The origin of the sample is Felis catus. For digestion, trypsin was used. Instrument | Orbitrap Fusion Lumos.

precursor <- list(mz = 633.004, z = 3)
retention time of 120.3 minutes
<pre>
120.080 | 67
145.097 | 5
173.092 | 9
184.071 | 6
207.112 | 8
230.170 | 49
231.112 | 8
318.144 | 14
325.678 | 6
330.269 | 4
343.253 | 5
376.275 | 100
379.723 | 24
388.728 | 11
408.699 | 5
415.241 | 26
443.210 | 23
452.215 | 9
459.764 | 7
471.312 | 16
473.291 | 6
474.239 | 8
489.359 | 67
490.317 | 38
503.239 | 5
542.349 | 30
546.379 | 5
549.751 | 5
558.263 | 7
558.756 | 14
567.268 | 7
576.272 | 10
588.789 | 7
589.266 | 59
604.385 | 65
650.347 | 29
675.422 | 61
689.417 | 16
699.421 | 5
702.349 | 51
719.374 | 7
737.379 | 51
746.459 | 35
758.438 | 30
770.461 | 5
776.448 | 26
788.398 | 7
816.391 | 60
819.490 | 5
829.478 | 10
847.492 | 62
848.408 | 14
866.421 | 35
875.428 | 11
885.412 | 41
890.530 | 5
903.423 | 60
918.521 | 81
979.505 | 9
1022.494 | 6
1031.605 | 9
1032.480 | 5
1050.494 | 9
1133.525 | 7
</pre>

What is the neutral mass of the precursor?
The calculation (m/z − 1.00728) × 3 returns 1895.990 Da.

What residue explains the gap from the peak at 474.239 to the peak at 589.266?
The match is aspartate (D): gap 115.027, residue mass 115.027.

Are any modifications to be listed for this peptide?
Yes. Present: a TMT 6/10/11-plex tag on the N-terminus and a TMT 6/10/11-plex tag on K13.

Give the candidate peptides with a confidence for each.
* (+229.16)-EDDLNSFTAADLK(+229.16): 99%

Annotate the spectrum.
376.275 y1 | 120.080 Imm-F | 489.359 y2 | 604.385 y3 | 675.422 y4 | 903.423 b6 | 816.391 b5 | 589.266 b3 | 702.349 b4 | 230.170 tag ion | 885.412 b6-H2O | 746.459 y5 | 875.428 a6 | 1050.494 b7 | 173.092 int TA | 474.239 b2 | 1133.525 b8-H2O | 788.398 a5 | 1022.494 a7 | 1032.480 b7-H2O | 145.097 int TA-CO
Probable second peptide in the scan: (+229.16)-LQAFSAAIESC(+57.02)NK(+229.16)/3 at m/z 633.01, with 471.312 b2 | 490.317 y2 | 542.349 b3 | 650.347 y3 | 689.417 b4 | 737.379 y4 | 776.448 b5 | 866.421 y5 | 918.521 b7 | 979.505 y6 | 1031.605 b8